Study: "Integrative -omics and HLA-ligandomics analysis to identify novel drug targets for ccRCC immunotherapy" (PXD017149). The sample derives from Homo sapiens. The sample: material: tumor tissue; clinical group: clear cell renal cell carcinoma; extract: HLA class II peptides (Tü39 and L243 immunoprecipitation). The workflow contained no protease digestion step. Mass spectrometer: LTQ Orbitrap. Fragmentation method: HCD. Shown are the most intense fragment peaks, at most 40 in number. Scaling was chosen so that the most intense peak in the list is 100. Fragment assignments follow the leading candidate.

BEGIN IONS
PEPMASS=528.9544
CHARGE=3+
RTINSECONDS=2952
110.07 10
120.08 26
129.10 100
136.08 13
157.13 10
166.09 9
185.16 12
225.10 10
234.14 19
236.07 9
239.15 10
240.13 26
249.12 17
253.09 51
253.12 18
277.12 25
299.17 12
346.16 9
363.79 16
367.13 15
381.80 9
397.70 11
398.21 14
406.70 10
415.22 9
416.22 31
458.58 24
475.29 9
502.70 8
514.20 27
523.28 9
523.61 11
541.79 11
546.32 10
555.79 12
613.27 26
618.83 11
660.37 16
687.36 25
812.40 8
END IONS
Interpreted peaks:
234.14: y(2)
475.29: y(4)
546.32: y(5)
660.37: y(6)
253.09: b(2)
367.13: b(3)
514.20: b(4)
613.27: b(5)
812.40: b(7)
406.70: b(7)^2
555.79: b(10)^2
397.70: b(7)-18^2
225.10: a(2)
523.28: p-17^3
299.17: int. AIN
110.07: imm H
120.08: imm F
523.61: p-17^3 isotope
Top candidate: DHNFVKAINAIQKS, probability 99%
Formula: C70H113N21O21
Cleavages seen: 9 of 13
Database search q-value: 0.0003
Organism: Homo sapiens
Measured neutral mass: 1583.841 Da